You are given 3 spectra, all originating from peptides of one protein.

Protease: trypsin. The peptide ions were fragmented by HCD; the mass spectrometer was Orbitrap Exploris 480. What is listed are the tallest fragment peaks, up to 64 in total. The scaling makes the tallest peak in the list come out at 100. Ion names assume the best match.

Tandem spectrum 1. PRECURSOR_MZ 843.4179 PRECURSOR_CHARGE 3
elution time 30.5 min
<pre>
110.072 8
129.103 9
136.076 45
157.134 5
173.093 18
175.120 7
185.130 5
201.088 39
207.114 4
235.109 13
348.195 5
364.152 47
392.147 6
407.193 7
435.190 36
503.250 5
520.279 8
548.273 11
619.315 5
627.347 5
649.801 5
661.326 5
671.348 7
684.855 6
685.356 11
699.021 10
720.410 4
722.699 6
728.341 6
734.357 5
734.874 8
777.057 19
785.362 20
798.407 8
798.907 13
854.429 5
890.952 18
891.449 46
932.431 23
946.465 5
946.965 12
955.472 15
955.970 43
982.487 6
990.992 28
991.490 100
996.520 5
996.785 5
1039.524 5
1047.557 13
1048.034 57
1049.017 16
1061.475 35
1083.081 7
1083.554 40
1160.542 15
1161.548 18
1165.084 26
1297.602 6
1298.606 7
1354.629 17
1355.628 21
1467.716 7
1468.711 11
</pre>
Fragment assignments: 175.12 y1 +R | 728.34 y6 | 785.36 y7 +G | 932.43 y8 +F | 1061.48 y9 +E | 1160.54 y10 +V | 1297.60 y11 +H | 1354.63 y12 +G | 1467.72 y13 +L | 734.36 y13++ | 798.41 y14++ +K | 890.95 y16++ +GQ | 955.47 y17++ +E | 990.99 y18++ +A | 201.09 b2 +AE | 364.15 b3 +Y | 435.19 b4 +A | 548.27 b5 +L | 619.32 b6 +A | 684.86 b13++ | 798.91 b15++ +VE | 946.47 y17-H2O++ | 946.97 y17-NH3++ | 982.49 y18-NH3++ | 173.09 a2 | 407.19 a4 | 520.28 a5 | 157.13 int(AL-CO) | 185.13 int(AL) | 207.11 int(YA-CO) | 235.11 int(YA) | 348.20 int(YAL) | 110.07 Imm-H | 136.08 Imm-Y | 1161.55 y10 13C | 1298.61 y11 13C | 1355.63 y12 13C | 1468.71 y13 13C
Candidate: AEYALAEGQKLGHVEFGGGEYFR [0.99]

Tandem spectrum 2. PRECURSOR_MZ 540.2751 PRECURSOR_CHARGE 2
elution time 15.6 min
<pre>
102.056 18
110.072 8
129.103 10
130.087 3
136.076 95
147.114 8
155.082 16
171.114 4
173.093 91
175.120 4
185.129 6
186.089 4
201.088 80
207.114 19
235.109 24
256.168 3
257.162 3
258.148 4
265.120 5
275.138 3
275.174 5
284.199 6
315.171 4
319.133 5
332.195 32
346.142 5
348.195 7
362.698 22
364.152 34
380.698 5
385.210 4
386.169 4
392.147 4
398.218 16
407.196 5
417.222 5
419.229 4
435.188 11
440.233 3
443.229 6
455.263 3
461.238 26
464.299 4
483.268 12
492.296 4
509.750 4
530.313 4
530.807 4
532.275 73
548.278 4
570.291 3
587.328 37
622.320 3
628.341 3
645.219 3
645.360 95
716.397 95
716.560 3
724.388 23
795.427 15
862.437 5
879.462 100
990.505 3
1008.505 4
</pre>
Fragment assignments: 147.11 y1 +K | 275.17 y2 +Q | 332.20 y3 +G | 461.24 y4 +E | 532.28 y5 +A | 645.36 y6 +L | 716.40 y7 +A | 879.46 y8 +Y | 440.23 y8++ | 1008.51 y9 +E | 201.09 b2 +AE | 364.15 b3 +Y | 435.19 b4 +A | 548.28 b5 +L | 129.10 y1-H2O | 130.09 y1-NH3 | 257.16 y2-H2O | 258.15 y2-NH3 | 315.17 y3-NH3 | 443.23 y4-H2O | 862.44 y8-NH3 | 346.14 b3-H2O | 173.09 a2 | 407.20 a4 | 185.13 int(AL) | 186.09 int(GQ) | 207.11 int(YA-CO) | 235.11 int(YA) | 256.17 int(ALA) | 348.20 int(YAL) | 385.21 int(ALAE) | 386.17 int(AEGQ) | 419.23 int(YALA) | 102.06 Imm-E | 136.08 Imm-Y
Candidate: AEYALAEGQK [0.99]
Likely also present: IGIAHGLGNAR/2 at m/z 539.81, with 171.11 b2 | 175.12 y1 | 284.20 b3 | 417.22 y4 | 492.30 b5 | 587.33 y6 | 724.39 y7 | 795.43 y8

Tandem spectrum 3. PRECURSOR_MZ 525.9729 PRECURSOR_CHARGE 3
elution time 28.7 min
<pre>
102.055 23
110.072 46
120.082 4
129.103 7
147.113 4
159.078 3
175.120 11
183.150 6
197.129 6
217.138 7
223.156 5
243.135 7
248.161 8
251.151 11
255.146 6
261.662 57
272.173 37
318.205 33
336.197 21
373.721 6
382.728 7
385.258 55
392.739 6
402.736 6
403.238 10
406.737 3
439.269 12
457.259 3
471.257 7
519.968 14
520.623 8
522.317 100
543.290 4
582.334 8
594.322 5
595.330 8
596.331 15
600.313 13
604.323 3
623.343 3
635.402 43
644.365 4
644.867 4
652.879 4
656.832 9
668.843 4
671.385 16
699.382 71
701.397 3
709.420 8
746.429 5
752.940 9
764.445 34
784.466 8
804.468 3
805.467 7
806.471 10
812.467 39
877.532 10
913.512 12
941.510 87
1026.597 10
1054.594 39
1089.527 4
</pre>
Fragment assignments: 175.12 y1 +R | 272.17 y2 +P | 385.26 y3 +L | 522.32 y4 +H | 261.66 y4++ | 635.40 y5 +L | 318.21 y5++ | 764.45 y6 +E | 382.73 y6++ | 877.53 y7 +L | 439.27 y7++ | 709.42 y12++ | 752.94 y13++ +S | 159.08 b2 +AS | 543.29 b5 +LRD | 600.31 b6 +G | 699.38 b7 +V | 812.47 b8 +L | 406.74 b8++ | 941.51 b9 +E | 471.26 b9++ | 1054.59 b10 +L | 596.33 b11++ +H | 652.88 b12++ +L | 701.40 b13++ +P | 255.15 y2-NH3 | 746.43 y6-H2O | 373.72 y6-H2O++ | 644.37 b12-NH3++ | 671.39 a7 | 913.51 a9 | 1026.60 a10 | 519.97 p-H2O+++ | 223.16 int(LH-CO) | 243.14 int(LE) | 251.15 int(LH) | 102.06 Imm-E | 110.07 Imm-H | 644.87 b12-NH3++ 13C
Candidate: ASLRDGVLELHLPR [0.99]

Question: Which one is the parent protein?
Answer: Molecular chaperone Hsp20 (C3Y92_04350, A0A4P6HHB9, Solidesulfovibrio carbinolicus).

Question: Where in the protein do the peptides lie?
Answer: AEYALAEGQK (58-67), AEYALAEGQKLGHVEFGGGEYFR (58-80), ASLRDGVLELHLPR (95-108).

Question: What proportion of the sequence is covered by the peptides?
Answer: 30%, that is 37 of 122 residues.